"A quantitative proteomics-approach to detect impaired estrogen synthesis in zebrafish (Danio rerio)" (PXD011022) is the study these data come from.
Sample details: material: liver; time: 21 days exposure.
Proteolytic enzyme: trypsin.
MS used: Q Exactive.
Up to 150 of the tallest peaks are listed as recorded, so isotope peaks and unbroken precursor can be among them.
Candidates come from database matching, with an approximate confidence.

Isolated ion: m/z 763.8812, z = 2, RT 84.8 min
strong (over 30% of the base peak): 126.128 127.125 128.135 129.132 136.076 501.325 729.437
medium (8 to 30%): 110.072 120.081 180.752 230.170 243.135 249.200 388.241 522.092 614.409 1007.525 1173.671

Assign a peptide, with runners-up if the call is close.
- [TMT6plex]-TGLIDYDQMEL: 99%

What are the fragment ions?
126.128 reporter ion, 127.125 reporter ion, 128.135 reporter ion, 129.132 reporter ion, 136.076 imm. Y, 230.170 whole tag, 243.135 y2-H2O, 388.241 b2, 501.325 b3, 614.409 b4, 729.437 b5, 1007.525 b7

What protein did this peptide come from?
glycine hydroxymethyltransferase (shmt2, A9LDD9), residues 190 to 200.

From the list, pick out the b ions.
b2, b3, b4, b5 and b7.

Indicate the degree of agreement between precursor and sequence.
Theoretical m/z = 763.8841, thus error = -3.8 ppm.

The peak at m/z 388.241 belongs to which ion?
What appears at m/z 388.241 is b2, namely the first 2 residues (TG), charge 1+.